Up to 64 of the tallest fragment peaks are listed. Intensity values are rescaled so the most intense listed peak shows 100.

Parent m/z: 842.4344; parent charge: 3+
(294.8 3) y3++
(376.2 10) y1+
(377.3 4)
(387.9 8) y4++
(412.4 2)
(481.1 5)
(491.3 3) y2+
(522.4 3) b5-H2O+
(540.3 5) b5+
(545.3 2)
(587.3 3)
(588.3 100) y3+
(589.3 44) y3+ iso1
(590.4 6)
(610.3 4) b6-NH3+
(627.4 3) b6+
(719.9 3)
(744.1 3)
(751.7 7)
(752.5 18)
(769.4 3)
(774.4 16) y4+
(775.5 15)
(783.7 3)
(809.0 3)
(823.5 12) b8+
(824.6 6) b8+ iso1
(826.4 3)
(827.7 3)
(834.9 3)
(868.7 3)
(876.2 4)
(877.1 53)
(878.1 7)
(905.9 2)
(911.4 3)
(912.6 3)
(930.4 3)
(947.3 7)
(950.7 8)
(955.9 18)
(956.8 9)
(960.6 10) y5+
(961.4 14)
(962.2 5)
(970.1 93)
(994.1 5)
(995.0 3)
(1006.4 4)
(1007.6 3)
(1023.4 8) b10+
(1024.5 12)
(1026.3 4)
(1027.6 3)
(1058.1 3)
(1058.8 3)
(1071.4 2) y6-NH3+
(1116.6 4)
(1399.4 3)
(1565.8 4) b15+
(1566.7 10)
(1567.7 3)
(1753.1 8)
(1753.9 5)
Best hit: NTPVQSPVSLGEDLQWWPDK(tmt) (secure)
Modifications: a TMT 6/10/11-plex tag on K20; Elemental formula: C112[13C]4H174N27[15N]O35; Matched intensity: 38%; Backbone bonds with an ion: 9 of 19; From protein: E3 ubiquitin-protein ligase UBR5 (UBR5, O95071); Location: 347-366; Protein's organism: Homo sapiens; Measured neutral mass: 2524.281 Da; Order not shown by the fragments: N1-Q5, P7-V8, S9-L10, G11-Q15

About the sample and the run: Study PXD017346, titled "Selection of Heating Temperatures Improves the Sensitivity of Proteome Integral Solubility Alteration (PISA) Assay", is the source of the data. Organism(s): Homo sapiens. Experimental condition: material: cell line lysate. The protein sample was treated with trypsin for digestion. Instrument: Orbitrap Fusion, CID. Fragments were measured at unit resolution, so match them within 0.5 m/z.